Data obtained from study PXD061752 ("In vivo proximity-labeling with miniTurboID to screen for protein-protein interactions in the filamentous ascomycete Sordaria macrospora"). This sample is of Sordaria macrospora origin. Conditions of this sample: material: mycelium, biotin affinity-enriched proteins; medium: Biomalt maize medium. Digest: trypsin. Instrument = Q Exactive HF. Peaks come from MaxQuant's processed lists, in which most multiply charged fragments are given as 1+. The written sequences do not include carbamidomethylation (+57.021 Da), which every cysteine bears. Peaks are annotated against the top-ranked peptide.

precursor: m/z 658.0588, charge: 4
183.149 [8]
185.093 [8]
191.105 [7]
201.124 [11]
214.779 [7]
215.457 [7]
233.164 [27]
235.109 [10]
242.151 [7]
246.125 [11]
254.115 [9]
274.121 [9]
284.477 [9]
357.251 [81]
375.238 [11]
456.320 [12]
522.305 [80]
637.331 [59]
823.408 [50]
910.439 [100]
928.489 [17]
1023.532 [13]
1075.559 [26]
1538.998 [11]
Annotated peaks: y3 +SLR at 375.238, y4 +F at 522.305, y5 +D at 637.331, y6 +W at 823.408, y7 +S at 910.439, y8 +L at 1023.532, int SP at 185.093, int LS at 201.124, int SF at 235.109, int SW-CO at 246.125, int SW at 274.121
Call: KIEYHADDTDSPSFLSWDFSLR (strong, 90%)
PTMs: none; Molecular formula: C119H169N29O39; Calculated mass: 2628.2132 Da; Precursor error: -2.7 ppm; Explained intensity: 61%; Backbone bonds with an ion: 6 of 21; Protein: Biotin carboxylase (SMACR_09567, A0A8S8ZG96); Organism: Sordaria macrospora; Measured neutral mass: 2628.206 Da; Residues whose order the peaks leave open: K1-F14, S20-R22